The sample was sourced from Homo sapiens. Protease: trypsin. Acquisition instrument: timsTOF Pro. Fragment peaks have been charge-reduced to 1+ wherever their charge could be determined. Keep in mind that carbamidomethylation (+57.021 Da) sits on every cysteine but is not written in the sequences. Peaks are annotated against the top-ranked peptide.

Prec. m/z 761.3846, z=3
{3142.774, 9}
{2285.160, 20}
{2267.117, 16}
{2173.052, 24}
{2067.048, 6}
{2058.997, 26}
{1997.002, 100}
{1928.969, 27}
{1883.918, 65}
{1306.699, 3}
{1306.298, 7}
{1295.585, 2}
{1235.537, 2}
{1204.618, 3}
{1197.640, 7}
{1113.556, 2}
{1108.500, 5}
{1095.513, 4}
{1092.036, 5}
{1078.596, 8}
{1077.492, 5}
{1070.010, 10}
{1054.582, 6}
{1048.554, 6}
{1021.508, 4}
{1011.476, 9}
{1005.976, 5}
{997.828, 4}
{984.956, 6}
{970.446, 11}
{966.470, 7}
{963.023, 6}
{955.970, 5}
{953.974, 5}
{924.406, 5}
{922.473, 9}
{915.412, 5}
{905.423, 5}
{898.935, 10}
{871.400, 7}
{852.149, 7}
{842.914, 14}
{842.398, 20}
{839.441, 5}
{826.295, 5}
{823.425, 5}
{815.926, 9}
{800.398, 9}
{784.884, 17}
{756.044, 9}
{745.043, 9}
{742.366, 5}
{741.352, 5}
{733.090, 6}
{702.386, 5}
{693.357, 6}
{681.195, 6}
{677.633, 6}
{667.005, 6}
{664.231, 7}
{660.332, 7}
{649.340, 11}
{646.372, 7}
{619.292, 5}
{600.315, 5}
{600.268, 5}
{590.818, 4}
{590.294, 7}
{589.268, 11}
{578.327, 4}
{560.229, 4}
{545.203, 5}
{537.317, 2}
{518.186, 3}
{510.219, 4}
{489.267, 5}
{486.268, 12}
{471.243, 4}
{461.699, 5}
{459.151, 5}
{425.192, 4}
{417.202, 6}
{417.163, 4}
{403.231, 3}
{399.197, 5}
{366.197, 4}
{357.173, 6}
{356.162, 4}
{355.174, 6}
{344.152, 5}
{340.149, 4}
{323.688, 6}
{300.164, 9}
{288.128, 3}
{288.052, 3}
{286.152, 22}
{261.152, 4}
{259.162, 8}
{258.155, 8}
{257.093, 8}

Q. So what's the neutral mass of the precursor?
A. A neutral mass of 2281.132 Da follows from (m/z − 1.00728) × 3.

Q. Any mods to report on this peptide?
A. No reportable modification.

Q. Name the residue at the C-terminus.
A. K = lysine.

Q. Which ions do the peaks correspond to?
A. y2 +NK 261.152 | y6 702.386 | y7 +H 839.441 | y11 1197.640 | y15(2+) 784.884 | y16(2+) +D 842.398 | y17(2+) +I 898.935 | y18 +S 1883.918 | y19 +L 1997.002 | y20(2+) +V 1048.554 | b2 +WV 286.152 | b4 +LS 486.268 | y8-18 922.473 | a2 258.155

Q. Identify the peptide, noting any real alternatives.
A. WVLSIDGENAGSLTHIEAQNK [99%]

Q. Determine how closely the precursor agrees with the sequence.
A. Calculated m/z 761.3852 implies an error of -0.8 ppm.

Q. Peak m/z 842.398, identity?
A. m/z 842.398 is y16(2+): the last 16 residues (DGENAGSLTHIEAQNK), charge 2+.

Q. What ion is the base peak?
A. Identity of m/z 1997.002: y19 - the last 19 residues (LSIDGENAGSLTHIEAQNK), charge 1+.

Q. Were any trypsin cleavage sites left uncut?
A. Zero.